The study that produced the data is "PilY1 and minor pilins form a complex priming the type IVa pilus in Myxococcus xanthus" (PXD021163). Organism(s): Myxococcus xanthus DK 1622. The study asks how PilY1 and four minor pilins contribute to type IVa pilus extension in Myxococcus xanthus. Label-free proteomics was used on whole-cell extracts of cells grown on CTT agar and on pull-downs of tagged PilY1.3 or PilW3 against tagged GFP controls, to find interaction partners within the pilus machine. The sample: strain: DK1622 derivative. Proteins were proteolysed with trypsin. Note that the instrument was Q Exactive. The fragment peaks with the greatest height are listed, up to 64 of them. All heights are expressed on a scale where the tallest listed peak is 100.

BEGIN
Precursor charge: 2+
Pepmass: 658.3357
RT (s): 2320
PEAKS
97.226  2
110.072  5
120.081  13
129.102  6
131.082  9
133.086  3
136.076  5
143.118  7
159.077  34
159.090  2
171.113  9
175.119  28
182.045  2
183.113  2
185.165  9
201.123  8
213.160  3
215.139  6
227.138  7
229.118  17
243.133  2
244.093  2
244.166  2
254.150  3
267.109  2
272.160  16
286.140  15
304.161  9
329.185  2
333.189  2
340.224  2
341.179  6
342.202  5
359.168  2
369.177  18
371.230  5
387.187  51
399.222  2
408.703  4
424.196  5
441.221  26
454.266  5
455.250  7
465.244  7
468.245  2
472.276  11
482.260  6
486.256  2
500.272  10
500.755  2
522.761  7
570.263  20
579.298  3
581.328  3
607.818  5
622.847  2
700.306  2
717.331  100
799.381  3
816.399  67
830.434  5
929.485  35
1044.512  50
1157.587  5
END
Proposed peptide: TGLDLVFEHER, 0.50; alternatively TGLDIVFEHER, 0.50
I/L variants: identical fragment masses.
Precursor neutral mass: 1314.657 Da
Fragment annotation (first sequence): y1 = 175.119, y2 = 304.161, y3 = 441.221, y4 = 570.263, y5 = 717.331, y5 2+ = 359.168, y6 = 816.399, y6 2+ = 408.703, y7 = 929.485, y7 2+ = 465.244, y8 = 1044.512, y8 2+ = 522.761, y9 = 1157.587, y9 2+ = 579.298, y10 2+ = 607.818, b2 = 159.077, b3 = 272.160, b4 = 387.187, b5 = 500.272, y3-NH3 = 424.196, y5-NH3 = 700.306, y6-NH3 = 799.381, b3-H2O = 254.150, b4-H2O = 369.177, b5-H2O = 482.260, b6-H2O = 581.328, a2 = 131.082, a3 = 244.166, a5 = 472.276, internal-GL-CO = 143.118, internal-GL = 171.113, internal-LV-CO = 185.165, internal-LD-CO = 201.123, internal-LV = 213.160, internal-LD = 229.118, internal-EH = 267.109, internal-GLD = 286.140, internal-LDL = 342.202, internal-GLDL = 399.222, immonium H = 110.072, immonium F = 120.081